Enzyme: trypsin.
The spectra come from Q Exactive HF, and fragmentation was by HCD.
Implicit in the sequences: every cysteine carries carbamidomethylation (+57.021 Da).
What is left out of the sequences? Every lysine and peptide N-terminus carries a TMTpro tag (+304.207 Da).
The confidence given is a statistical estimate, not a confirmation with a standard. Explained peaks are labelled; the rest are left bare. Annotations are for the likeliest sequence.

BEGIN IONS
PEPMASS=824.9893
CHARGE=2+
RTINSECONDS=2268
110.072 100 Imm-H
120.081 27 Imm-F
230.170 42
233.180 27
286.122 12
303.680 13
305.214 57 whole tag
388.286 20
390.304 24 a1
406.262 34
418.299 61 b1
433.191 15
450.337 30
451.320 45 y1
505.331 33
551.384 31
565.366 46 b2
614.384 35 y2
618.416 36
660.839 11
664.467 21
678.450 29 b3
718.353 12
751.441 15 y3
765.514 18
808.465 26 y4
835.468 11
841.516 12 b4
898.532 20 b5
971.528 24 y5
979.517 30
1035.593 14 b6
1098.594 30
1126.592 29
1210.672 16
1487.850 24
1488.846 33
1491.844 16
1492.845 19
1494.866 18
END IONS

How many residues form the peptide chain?
8 residues in total.

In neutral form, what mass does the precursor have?
A neutral mass of 1647.964 Da follows from (m/z − 1.00728) × 2.

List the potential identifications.
  LFIYGHYK	0.99